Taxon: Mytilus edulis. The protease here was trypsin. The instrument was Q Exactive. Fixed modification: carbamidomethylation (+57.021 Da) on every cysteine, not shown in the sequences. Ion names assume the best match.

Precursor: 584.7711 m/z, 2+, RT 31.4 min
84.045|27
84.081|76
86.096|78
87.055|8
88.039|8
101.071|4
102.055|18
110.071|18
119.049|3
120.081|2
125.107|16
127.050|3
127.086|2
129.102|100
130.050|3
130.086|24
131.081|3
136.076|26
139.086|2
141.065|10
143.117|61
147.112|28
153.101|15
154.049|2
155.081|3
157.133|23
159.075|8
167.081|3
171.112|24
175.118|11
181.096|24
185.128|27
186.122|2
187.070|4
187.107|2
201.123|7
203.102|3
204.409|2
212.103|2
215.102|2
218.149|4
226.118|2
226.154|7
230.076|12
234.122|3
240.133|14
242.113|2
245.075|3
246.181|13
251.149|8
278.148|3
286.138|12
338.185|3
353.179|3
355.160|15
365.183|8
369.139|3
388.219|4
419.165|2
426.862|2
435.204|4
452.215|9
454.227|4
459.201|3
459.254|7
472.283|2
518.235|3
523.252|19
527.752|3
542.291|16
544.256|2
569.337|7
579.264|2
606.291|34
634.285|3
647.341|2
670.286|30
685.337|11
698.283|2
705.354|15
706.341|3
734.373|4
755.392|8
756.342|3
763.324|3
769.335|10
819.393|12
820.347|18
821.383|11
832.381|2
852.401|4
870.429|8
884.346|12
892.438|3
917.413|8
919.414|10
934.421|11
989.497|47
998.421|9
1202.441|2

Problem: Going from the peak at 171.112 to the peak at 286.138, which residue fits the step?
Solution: Difference 115.026, in line with aspartate (D) (residue mass 115.027).

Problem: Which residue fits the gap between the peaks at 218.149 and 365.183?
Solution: The distance between the peaks is 147.034, which fits the residue mass of methionine (M) with oxidation, 147.035.

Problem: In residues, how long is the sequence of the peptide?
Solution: A total of 11 residues.

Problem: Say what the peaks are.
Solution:
y1 147.112
y2 218.149
y3 365.183
y4 452.215
y5 523.252
y6 670.286
y9 998.421
b2 171.112
b3 286.138
y1-H2O 129.102
y1-NH3 130.086
y2-NH3 201.123
y4-CH4SO 388.219
y5-CH4SO 459.254
y6-CH4SO 606.291
y7-CH4SO 705.354
y8-CH4SO 819.393
y9-CH4SO 934.421
b2-H2O 153.101
a2 143.117
immonium K-NH3 84.081
immonium L/I 86.096
immonium N 87.055
immonium D 88.039

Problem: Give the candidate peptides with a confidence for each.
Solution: GLDNVM(+15.99)ASM(+15.99)AK - secure

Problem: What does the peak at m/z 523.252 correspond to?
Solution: That peak, m/z 523.252, is y5: the last 5 residues (ASMAK), charge 1+.

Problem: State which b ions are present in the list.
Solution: b2 and b3.